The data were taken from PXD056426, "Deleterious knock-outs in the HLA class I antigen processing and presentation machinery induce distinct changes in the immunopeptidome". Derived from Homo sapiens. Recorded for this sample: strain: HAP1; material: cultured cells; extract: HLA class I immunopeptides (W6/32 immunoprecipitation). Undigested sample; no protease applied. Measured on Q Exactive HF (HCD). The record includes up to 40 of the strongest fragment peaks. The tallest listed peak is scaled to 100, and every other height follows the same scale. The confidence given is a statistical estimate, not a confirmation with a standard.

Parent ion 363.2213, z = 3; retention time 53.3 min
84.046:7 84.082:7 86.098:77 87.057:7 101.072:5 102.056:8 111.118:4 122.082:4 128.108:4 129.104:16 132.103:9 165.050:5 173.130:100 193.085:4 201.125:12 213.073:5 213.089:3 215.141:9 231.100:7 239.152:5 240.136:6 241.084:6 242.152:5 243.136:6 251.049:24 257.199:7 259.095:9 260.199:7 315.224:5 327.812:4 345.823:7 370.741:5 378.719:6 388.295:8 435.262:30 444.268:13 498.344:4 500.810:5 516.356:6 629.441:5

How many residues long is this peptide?
Number of residues: 9.

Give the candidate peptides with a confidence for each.
  SLEEIQKKL (confident, 99%)

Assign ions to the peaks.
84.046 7 imm(E-H2O)
84.082 7 imm(K-NH3)
86.098 77 imm(L/I)
87.057 7 n/a
101.072 5 imm(Q)
102.056 8 imm(E)
111.118 4 n/a
122.082 4 n/a
128.108 4 n/a
129.104 16 n/a
132.103 9 y1
165.050 5 n/a
173.130 100 a2
193.085 4 n/a
201.125 12 b2
213.073 5 n/a
213.089 3 n/a
215.141 9 int(LE-CO)
231.100 7 int(EE-CO)
239.152 5 n/a
240.136 6 n/a
241.084 6 int(EE-H2O)
242.152 5 int(IQ)
243.136 6 int(LE)
251.049 24 n/a
257.199 7 int(KK)
259.095 9 int(EE)
260.199 7 y2
315.224 5 y5++
327.812 4 n/a
345.823 7 n/a
370.741 5 y6-H2O++
378.719 6 n/a
388.295 8 y3
435.262 30 y7-H2O++
444.268 13 y7++
498.344 4 y4-H2O
500.810 5 y8++
516.356 6 y4
629.441 5 y5

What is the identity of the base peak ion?
The signal at m/z 173.130 corresponds to a2, namely the first 2 residues (SL), charge 1+, minus CO.

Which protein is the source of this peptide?
Stathmin-4 (STMN4, Q9H169), residues 90 to 98 (not unique: other genes encoding it, 2).